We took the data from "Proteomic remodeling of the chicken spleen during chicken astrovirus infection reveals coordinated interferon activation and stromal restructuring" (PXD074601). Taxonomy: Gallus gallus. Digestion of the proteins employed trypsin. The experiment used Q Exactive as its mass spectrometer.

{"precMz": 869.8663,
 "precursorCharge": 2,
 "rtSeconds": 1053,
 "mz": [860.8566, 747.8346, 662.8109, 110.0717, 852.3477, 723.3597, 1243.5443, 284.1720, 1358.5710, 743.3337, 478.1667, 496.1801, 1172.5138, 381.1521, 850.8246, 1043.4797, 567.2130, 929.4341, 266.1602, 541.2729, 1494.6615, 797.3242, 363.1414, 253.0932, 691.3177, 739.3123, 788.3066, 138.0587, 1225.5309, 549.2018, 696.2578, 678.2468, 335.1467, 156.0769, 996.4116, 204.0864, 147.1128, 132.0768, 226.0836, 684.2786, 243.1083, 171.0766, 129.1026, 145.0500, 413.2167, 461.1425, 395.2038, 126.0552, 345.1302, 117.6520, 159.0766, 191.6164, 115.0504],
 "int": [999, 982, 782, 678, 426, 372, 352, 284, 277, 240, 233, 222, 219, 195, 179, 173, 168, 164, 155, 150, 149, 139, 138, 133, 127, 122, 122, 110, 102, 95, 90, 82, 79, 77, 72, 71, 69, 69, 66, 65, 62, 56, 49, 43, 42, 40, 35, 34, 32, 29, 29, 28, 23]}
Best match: ENHDAENSVSDQEHK, 99%
Mods: none
Theoretical neutral mass: 1737.7190 Da
Explained intensity: 59%
Bond coverage: 10 of 14
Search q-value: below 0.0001
Source protein: Pleckstrin homology domain containing O2 (PLEKHO2, A0A8V0ZAA0)
Residues the ladder does not order: E1-H3, S8-V9, S10-D11
Assignments:
147.1128: y(1)+
284.1720: y(2)+
413.2167: y(3)+
541.2729: y(4)+
743.3337: y(6)+
929.4341: y(8)+
1043.4797: y(9)+
1172.5138: y(10)+
1243.5443: y(11)+
1358.5710: y(12)+
381.1521: b(3)+
496.1801: b(4)+
567.2130: b(5)+
696.2578: b(6)+
996.4116: b(9)+
129.1026: y(1)-H2O+
266.1602: y(2)-H2O+
395.2038: y(3)-H2O+
1225.5309: y(11)-H2O+
739.3123: y(13)-H2O++
226.0836: b(2)-H2O+
363.1414: b(3)-H2O+
478.1667: b(4)-H2O+
549.2018: b(5)-H2O+
678.2468: b(6)-H2O+
788.3066: b(14)-NH3++
860.8566: parent-H2O++
253.0932: int. HD
110.0717: Imm-H